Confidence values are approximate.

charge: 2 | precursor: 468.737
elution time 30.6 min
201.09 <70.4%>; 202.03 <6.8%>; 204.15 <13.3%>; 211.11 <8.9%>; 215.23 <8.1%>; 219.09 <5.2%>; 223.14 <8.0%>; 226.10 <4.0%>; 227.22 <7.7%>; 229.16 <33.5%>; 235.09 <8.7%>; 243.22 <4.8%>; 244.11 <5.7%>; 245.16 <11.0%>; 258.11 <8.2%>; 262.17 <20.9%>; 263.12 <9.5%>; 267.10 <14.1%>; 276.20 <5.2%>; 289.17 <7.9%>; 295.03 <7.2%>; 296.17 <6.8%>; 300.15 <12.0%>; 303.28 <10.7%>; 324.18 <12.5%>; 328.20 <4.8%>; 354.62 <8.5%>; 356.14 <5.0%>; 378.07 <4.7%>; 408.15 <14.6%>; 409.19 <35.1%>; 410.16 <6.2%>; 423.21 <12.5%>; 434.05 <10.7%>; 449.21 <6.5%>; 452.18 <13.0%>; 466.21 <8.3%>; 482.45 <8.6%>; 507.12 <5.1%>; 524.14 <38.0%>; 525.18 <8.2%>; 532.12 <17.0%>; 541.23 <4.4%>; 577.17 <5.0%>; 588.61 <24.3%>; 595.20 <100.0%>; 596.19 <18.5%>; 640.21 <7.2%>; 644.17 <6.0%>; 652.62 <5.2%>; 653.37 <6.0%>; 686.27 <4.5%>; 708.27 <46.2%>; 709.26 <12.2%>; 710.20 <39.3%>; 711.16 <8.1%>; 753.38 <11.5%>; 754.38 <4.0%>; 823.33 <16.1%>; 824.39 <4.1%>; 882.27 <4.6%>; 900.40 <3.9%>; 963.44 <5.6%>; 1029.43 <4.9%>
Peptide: EVIADFDK
Confidence: 99%
Runners-up: none found
Modified residues: none; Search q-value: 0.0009
Peaks accounted for:
ion	m/z
a2	201.09
b2-H2O	211.11
b2	229.16
y2-H2O	244.11
y2-NH3	245.16
y2	262.17
b3-H2O	324.18
y6^2	354.62
y3	409.19
y3 M+1	410.16
y4-NH3	507.12
y4	524.14
y4 M+1	525.18
y5-H2O	577.17
y5	595.20
y5 M+1	596.19
y6	708.27
y6 M+1	709.26

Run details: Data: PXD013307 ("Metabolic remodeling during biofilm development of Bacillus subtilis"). The sample analysed here came from Bacillus subtilis subsp. subtilis NCIB 3610 = ATCC 6051 = DSM 10. Sample details: strain: NCIB 3610; material: pellicle biofilm cells; time: 28 h. Proteolytic enzyme: trypsin. Fragment ions were generated by HCD. Expect fragment mass errors of up to 0.5 m/z.